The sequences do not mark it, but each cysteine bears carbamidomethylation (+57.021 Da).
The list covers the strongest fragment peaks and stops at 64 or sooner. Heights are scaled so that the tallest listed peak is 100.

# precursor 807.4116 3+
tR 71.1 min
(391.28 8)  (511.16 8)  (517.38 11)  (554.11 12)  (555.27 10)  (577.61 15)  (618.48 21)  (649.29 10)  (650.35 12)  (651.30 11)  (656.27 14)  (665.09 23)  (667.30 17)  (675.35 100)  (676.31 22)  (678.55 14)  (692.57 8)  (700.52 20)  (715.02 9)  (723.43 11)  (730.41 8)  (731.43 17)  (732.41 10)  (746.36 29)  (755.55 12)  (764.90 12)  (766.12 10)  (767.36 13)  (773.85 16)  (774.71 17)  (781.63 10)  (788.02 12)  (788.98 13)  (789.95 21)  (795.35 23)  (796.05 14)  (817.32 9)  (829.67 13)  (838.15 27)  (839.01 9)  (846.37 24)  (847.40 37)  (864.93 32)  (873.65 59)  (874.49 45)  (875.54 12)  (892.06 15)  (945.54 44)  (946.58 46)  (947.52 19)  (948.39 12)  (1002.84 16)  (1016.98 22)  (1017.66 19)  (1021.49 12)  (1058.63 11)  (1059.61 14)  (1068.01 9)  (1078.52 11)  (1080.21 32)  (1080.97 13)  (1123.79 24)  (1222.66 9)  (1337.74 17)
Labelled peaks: 618.48 = y5; 675.35 = y6; 746.36 = y7; 817.32 = y8; 1021.49 = y10; 1068.01 = y21 2+; 1059.61 = b10; 665.09 = b13 2+; 700.52 = b14 2+; 838.15 = b17 2+; 873.65 = b18 2+; 1080.21 = b22 2+; 1123.79 = b23 2+; 764.90 = y23 3+ or b15-H2O 2+; 676.31 = y6 isotope
Call: QSAGDERLDSVVAAFGAAGDQLSR
Probability correct: 0.99
PTMs: none | Elemental formula: C100H162N32O38 | Precursor neutral mass: 2419.213 Da | Order taken from the database: Q1-A3, G4-S10, V11-A13, F15-G16, D20-L22

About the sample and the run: Recorded for this sample: organism: Azotobacter chroococcum; strain: NCIMB 8003; material: cells. Proteins were proteolysed with trypsin. Peptides were fragmented with CID and the spectra were recorded on Orbitrap Fusion. Fragments were measured at unit resolution, so match them within 0.5 m/z.